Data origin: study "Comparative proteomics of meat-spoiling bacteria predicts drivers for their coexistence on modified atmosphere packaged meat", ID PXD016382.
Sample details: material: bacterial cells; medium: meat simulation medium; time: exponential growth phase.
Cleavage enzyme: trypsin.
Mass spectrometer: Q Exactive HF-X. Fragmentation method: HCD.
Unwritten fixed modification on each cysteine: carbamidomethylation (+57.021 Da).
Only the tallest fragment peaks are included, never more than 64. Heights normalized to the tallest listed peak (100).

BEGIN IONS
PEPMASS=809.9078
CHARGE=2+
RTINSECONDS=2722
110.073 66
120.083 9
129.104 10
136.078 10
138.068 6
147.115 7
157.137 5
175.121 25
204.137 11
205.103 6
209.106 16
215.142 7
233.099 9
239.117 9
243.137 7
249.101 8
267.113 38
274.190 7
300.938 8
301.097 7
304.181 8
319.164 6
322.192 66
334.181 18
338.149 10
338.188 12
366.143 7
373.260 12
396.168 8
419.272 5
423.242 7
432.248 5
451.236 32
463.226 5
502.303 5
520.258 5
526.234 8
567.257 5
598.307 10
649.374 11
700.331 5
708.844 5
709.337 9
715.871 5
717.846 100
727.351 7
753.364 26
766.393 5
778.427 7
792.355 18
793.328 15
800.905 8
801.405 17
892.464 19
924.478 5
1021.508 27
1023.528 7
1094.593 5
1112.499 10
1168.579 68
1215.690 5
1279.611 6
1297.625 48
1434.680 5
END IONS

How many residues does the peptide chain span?
Residues: 13.

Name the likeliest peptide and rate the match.
IAHEFENEFEVVR
ID confidence: secure

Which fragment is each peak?
| m/z | ion |
|---|---|
| 110.07 | immonium H |
| 120.08 | immonium F |
| 157.14 | a2 |
| 175.12 | y1 |
| 209.11 | internal AH |
| 239.12 | internal HE-CO |
| 249.10 | internal HE-H2O |
| 267.11 | internal HE |
| 274.19 | y2 |
| 304.18 | b3-H2O |
| 322.19 | b3 |
| 338.15 | internal AHE |
| 373.26 | y3 |
| 423.24 | a4 |
| 451.24 | b4 |
| 502.30 | y4 |
| 598.31 | b5 |
| 649.37 | y5 |
| 708.84 | y11-H2O++ |
| 709.34 | b6-H2O |
| 717.85 | y11++ |
| 727.35 | b6 |
| 753.36 | y12++ |
| 778.43 | y6 |
| 800.91 | prec-H2O++ |
| 892.46 | y7 |
| 1021.51 | y8 |
| 1168.58 | y9 |
| 1279.61 | y10-H2O |
| 1297.63 | y10 |
| 1434.68 | y11 |

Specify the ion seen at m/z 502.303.
Ion y4 is the peak at m/z 502.303: the last 4 residues (EVVR), charge 1+.

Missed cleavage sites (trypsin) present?
Zero missed sites.

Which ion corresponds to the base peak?
It is y11++ at m/z 717.846: the last 11 residues (HEFENEFEVVR), charge 2+.